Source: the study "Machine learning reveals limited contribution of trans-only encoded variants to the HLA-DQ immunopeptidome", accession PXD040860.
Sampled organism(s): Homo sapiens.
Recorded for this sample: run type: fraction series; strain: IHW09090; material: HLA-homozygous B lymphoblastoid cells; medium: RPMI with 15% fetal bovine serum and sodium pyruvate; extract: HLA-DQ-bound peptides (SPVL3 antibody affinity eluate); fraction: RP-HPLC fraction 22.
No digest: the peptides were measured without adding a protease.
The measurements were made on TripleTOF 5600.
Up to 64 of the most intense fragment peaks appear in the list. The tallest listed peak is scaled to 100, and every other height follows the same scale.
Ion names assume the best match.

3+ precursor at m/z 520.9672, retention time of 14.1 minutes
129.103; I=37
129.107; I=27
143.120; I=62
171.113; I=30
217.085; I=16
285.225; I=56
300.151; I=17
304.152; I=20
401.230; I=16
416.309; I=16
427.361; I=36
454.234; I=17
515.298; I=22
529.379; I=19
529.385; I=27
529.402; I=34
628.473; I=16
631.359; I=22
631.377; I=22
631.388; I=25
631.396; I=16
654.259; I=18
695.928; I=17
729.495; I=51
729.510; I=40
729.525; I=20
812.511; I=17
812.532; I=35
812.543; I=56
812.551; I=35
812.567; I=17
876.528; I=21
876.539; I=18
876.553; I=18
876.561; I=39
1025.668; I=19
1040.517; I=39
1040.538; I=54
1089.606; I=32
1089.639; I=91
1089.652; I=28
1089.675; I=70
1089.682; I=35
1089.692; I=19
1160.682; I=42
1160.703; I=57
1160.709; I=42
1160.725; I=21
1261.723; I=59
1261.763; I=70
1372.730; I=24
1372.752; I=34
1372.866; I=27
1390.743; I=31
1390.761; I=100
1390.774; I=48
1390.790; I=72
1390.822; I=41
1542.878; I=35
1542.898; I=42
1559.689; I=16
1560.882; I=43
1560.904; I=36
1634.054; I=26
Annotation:
ion	m/z
y4	529.385
y6 +TV	729.495
y7 +M(+15.99)	876.539
y10 +GGV	1089.639
y11 +A	1160.682
y12 +T	1261.723
y12^2+	631.377
y13 +E	1390.774
b2 +GI	171.113
b3 +E	300.151
y7-CH4SO	812.532
y13-H2O	1372.752
b5-H2O	454.234
a2	143.120
precursor-NH3^3+	515.298
precursor	1560.882
Peptide: GIETAGGVM(+15.99)TVLIKR [99%]
Mods: oxidation on M9 | Calculated monoisotopic mass: 1559.8705 Da | Organism: Homo sapiens